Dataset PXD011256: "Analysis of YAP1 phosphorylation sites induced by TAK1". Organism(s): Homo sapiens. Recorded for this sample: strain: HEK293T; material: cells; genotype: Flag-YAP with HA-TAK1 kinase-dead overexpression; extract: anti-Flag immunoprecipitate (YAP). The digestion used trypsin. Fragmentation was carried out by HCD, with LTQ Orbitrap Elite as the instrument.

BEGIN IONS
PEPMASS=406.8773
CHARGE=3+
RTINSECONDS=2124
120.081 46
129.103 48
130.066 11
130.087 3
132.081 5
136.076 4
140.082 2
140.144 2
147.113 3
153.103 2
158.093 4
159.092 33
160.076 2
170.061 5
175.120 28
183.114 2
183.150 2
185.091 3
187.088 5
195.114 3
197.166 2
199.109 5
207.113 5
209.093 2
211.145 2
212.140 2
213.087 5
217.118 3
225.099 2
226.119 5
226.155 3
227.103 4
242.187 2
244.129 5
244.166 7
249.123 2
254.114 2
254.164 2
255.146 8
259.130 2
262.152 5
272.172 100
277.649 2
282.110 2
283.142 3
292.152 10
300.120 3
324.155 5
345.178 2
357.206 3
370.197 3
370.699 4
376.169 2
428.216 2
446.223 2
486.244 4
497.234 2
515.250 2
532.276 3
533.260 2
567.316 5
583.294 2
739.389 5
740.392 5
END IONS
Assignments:
m/z 175.120: y1 +R
m/z 272.172: y2 +P
m/z 292.152: y7+++
m/z 244.129: b2 +N(+0.98)K
m/z 345.178: b3 +T
m/z 446.223: b4 +T
m/z 533.260: b5 +S
m/z 158.093: y1-NH3
m/z 254.164: y2-H2O
m/z 255.146: y2-NH3
m/z 226.119: b2-H2O
m/z 227.103: b2-NH3
m/z 428.216: b4-H2O
m/z 515.250: b5-H2O
m/z 185.091: internal DP-CO
m/z 213.087: internal DP
m/z 159.092: immonium W
Interpretation: N(+0.98)KTTSWLDPR [confident, 98%]
Monoisotopic mass: 1217.6041 Da
Share of listed intensity explained: 47%
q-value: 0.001
Source protein: Transcriptional coactivator YAP1 (YAP1, P46937)
Location: 253-262
Species: Homo sapiens
Observed mass: 1217.610 Da
Order taken from the database: N1-K2, W6-D8